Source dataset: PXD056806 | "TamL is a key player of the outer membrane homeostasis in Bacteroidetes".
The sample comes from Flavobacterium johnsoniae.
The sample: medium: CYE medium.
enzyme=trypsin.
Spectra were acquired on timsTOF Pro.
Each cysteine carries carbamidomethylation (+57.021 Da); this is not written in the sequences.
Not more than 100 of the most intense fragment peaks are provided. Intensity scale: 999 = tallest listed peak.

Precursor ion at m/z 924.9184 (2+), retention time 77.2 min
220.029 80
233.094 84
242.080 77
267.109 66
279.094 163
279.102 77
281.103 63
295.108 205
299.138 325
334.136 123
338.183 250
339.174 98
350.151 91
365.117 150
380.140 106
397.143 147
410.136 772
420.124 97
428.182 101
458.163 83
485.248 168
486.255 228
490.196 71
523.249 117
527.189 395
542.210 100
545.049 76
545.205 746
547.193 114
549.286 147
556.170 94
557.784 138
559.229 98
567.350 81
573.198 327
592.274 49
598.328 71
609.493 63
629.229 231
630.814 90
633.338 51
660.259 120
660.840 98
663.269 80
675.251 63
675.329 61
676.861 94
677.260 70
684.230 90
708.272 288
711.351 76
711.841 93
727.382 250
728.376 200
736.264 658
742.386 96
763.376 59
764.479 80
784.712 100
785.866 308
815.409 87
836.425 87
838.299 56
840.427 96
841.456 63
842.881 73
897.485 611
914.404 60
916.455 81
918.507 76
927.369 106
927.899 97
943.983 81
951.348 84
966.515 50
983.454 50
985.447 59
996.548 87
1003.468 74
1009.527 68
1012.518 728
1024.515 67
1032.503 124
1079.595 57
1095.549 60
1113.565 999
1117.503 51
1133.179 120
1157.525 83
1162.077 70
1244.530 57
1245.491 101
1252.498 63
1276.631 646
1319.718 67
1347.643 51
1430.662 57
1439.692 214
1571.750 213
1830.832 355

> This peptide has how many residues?
Residue count: 14.

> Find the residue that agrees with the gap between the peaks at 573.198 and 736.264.
Gap 163.066: tyrosine (Y), residue mass 163.063.

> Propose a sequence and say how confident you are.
{"YDMYYTN[Deamidated]GLELFYR": "high"}

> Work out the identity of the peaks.
279.094  b2
338.183  y2
410.136  b3
428.182  int(YYT)
485.248  y3
545.205  a4
573.198  b4
598.328  y4
708.272  a5
711.351  y11-H2O 2+
711.841  y11-NH3 2+
727.382  y5
736.264  b5
785.866  y12 2+
897.485  y7
1012.518  y8
1095.549  y9-H2O
1113.565  y9
1276.631  y10
1439.692  y11

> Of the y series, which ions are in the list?
y2, y3, y4, y5, y7, y8, y9, y10, y11 and y12.